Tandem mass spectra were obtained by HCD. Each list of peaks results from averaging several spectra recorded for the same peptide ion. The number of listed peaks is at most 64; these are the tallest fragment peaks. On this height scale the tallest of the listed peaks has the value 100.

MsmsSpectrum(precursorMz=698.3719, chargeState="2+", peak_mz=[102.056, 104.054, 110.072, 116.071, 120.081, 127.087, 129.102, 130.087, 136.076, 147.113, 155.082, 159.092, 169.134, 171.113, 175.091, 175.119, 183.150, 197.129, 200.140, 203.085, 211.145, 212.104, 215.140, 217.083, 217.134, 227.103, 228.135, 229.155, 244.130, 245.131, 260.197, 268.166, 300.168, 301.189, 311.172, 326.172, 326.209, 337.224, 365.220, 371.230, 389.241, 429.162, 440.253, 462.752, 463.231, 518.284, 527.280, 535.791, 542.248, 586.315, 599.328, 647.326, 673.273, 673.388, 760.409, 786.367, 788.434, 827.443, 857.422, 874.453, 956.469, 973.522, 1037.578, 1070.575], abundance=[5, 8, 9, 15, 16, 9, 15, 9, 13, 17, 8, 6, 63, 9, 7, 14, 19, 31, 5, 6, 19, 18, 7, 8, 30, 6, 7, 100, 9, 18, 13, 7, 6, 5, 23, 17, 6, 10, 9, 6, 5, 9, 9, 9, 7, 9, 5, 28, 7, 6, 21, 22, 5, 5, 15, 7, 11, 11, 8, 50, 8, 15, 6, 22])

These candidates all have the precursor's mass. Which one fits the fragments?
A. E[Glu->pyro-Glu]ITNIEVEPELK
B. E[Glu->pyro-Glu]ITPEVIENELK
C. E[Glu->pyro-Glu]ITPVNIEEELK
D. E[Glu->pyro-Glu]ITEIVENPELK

C fits best. In terms of matched b and y ions, the counts are 7 for A, 8 for B, 12 for C and 7 for D.

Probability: 0.99
Matched peaks:
- 102.06: immonium E
- 129.10: y1-H2O
- 130.09: y1-NH3
- 147.11: y1
- 197.13: a2
- 260.20: y2
- 311.17: internal PVN
- 326.17: b3
- 371.23: y3-H2O
- 389.24: y3
- 518.28: y4
- 527.28: y9-NH3++
- 535.79: y9++
- 586.32: y10++
- 647.33: y5
- 760.41: y6
- 857.42: y7-NH3
- 874.45: y7
- 973.52: y8
- 1070.58: y9